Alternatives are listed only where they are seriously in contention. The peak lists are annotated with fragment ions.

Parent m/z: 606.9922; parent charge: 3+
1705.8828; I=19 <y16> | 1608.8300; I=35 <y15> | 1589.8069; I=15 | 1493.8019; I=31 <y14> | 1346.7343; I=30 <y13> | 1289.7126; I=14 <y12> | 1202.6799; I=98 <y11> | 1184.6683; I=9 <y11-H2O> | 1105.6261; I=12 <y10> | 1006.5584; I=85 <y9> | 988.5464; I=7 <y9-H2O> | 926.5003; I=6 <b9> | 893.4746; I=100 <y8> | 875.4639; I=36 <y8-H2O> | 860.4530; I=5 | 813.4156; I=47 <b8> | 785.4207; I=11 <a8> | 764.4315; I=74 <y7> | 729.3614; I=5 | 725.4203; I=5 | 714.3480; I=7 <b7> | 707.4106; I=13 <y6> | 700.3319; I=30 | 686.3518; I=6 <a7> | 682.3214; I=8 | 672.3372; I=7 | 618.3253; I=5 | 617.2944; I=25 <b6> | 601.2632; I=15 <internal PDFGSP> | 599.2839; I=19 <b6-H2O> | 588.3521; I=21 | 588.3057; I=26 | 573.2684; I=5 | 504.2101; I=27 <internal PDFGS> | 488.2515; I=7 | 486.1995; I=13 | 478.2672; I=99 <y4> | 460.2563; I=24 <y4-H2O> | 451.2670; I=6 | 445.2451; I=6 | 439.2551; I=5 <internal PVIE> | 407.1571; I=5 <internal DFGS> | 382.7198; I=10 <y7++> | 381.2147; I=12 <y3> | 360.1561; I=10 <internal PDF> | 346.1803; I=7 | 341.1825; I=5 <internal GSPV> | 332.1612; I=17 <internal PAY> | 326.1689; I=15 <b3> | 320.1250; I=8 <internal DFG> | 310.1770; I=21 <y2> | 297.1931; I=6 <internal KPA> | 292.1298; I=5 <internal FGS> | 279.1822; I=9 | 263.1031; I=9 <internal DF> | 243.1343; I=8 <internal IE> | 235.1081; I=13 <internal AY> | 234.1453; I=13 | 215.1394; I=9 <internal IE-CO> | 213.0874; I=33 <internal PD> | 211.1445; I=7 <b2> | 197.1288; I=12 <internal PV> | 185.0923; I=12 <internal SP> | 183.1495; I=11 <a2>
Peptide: LPDFGSPVIEGTKPAYK (very strong)
Formula: C85H131N19O25 | Precursor error: -0.9 ppm | Matched intensity: 85% | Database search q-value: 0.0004 | Precursor neutral mass: 1817.955 Da | Order not fixed by the main ion series: T12-K13, Y16-K17

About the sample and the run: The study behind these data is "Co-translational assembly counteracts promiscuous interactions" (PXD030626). The analysed material came from Saccharomyces cerevisiae. Strep-Tactin affinity pull-down eluates reduced (TCEP), alkylated (IAA), S-trap tryptic digestion, OASIS desalting; nano-LC C18 (50 cm) 90 min gradient, data-dependent HCD on Orbitrap Fusion Lumos. Conditions of this sample: material: affinity pull-down eluate. enzyme=trypsin. Mass spectrometer used: Orbitrap Fusion Lumos. The software merged each recognised isotope cluster into one peak at charge 1.